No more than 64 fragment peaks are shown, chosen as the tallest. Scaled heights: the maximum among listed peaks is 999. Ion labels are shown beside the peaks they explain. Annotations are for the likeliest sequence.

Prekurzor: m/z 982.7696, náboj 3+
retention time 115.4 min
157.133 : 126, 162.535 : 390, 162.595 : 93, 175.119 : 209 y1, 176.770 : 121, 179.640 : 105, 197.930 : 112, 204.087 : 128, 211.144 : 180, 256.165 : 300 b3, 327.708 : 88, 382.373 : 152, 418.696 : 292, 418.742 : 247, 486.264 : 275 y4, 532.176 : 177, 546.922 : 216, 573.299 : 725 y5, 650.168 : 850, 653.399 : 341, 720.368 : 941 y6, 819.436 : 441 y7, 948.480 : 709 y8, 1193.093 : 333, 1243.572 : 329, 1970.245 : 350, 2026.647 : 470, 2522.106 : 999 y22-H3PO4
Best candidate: AALANEDC(+57.02)PHIDQAVS(+79.97)PEEVFSPVDR
Estimated probability: 90%
Modified residues: carbamidomethylation on C8 and phosphorylation on S16
Elemental formula: C122H189N34O47PS
Cleavages seen: 7 of 25
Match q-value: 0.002
From protein: Potassium voltage-gated channel subfamily C member 1-like isoform X1 (LOC113043707, A0A6P6JHD6)
Observed mass: 2945.287 Da
Order taken from the database: A1-L3, A4-E18, P23-D25

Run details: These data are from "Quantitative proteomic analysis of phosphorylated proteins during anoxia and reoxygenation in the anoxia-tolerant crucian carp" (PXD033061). The sample derives from Carassius carassius. Sample conditions: material: brain; extract: phosphopeptides (TiO2 enrichment). The sample was digested using trypsin. The spectra were recorded on Q Exactive.